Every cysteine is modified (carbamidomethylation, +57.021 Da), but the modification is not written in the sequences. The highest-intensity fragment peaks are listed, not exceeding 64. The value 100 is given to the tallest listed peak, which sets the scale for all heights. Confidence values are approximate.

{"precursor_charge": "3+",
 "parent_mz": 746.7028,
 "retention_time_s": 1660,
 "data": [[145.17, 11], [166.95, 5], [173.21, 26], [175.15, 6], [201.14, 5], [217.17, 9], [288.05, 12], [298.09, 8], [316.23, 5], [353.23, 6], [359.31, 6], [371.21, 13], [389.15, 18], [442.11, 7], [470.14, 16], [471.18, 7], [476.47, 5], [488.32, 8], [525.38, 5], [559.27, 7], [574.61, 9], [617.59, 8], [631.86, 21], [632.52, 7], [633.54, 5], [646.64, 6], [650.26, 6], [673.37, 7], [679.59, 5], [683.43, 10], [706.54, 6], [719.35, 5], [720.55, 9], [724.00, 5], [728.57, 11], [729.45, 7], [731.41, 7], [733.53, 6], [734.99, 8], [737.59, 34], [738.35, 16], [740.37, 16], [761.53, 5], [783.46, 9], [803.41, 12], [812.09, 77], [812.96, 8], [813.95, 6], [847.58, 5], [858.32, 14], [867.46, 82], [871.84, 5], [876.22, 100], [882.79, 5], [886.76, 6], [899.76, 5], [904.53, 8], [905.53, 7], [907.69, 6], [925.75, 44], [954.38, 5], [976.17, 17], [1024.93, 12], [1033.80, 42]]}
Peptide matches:
1) TADTVQGSTDLARSNATSISSR, 90%
Mods: none
Formula: C88H152N30O38
Theoretical neutral mass: 2237.0884 Da
Precursor mass error: -0.8 ppm
Explained intensity: 51%
Backbone bonds with an ion: 8 of 21
Precursor neutral mass: 2237.087 Da
Annotation: y12 2+ 631.86, y14 2+ 740.37, y15 2+ 783.46, y16 2+ 812.09, y17 2+ 876.22, y18 2+ 925.75, y18 3+ 617.59, y19 2+ 976.17, y20 2+ 1033.80, b2 173.21, b3 288.05, b4 389.15, b5 488.32, b7 673.37, y9-H2O 904.53, b4-H2O 371.21, b5-H2O 470.14, b5-H2O isotope 471.18

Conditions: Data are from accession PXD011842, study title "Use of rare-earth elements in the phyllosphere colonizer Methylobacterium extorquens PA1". Sample: Methylorubrum extorquens PA1. Sample details: strain: PA1; material: bacterial cells; setting: in planta (Arabidopsis thaliana phyllosphere). Enzyme used for proteolysis: trypsin. MS/MS on Orbitrap Fusion, fragmentation by HCD. Fragment m/z values are accurate only to about 0.5.